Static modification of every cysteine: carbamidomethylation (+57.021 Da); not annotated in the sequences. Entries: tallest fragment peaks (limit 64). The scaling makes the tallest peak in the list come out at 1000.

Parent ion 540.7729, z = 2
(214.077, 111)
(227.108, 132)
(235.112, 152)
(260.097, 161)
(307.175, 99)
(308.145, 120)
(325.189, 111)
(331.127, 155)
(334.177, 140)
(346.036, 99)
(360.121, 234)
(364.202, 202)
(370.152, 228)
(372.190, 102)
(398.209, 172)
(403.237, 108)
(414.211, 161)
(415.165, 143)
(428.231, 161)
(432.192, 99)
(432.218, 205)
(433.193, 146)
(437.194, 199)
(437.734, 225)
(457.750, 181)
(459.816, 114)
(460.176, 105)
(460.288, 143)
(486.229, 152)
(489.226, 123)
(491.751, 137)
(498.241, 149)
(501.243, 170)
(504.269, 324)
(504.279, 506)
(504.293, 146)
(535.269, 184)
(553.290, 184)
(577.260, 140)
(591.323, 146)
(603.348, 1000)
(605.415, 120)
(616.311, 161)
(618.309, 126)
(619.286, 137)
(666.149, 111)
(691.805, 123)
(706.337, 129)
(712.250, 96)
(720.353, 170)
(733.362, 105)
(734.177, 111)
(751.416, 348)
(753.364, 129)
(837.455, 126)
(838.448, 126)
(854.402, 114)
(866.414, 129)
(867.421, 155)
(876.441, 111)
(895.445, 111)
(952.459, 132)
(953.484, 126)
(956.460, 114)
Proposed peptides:
  AGDSFVTVER (prob. 99%)
Elemental formula: C46H73N13O17
Monoisotopic mass: 1079.5247 Da
Share of listed intensity explained: 23%
Bonds covered: 6 of 9
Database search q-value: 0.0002
From protein: Chaperone protein ClpB (clpB, Q57B27)
Protein's organism: Brucella abortus
Residues the ladder does not order: A1-G2, V8-R10
Fragment annotation: y5 at 603.348 | y4 at 504.279 | b4 at 331.127 | SFV internal at 334.177 | b6 at 577.260 | y8 at 952.459 | y7 at 837.455 | y3 at 403.237 | b5-H2O at 460.176

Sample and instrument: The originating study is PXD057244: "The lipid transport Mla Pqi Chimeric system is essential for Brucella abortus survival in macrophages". The sample derives from Brucella abortus. Sample conditions: material: cell lysate; extract: Strep-tag affinity pull-down of MpcA (MagStrep XT beads). Proteins were digested with trypsin. The experiment used timsTOF Pro as its mass spectrometer.